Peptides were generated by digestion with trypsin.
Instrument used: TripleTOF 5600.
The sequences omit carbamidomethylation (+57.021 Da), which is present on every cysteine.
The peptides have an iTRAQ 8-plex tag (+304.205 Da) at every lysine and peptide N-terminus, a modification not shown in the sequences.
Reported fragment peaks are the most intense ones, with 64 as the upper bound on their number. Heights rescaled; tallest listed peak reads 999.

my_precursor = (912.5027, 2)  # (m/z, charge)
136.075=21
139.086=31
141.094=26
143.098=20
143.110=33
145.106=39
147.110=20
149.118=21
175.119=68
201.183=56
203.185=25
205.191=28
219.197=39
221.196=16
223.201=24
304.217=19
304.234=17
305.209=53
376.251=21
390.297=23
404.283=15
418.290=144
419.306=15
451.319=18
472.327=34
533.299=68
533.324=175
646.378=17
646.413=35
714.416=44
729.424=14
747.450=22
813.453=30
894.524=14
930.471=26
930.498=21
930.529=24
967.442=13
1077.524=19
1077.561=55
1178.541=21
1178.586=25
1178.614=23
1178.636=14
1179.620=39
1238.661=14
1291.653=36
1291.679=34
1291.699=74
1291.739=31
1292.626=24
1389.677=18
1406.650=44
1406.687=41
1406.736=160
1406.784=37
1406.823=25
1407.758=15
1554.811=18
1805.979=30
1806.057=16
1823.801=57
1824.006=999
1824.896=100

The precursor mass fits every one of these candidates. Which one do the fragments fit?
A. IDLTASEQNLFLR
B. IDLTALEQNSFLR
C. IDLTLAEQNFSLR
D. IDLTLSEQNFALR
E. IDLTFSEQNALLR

(E)

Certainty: 0.99
Explained peaks:
175.119  y1
390.297  a1
418.290  b1
472.327  y4
533.324  b2
646.413  b3
714.416  y6
747.450  b4
894.524  b5
930.498  y8
1077.561  y9
1178.614  y10
1238.661  b8
1291.699  y11
1389.677  y12-NH3
1406.687  b10-NH3
1406.736  y12
1824.006  prec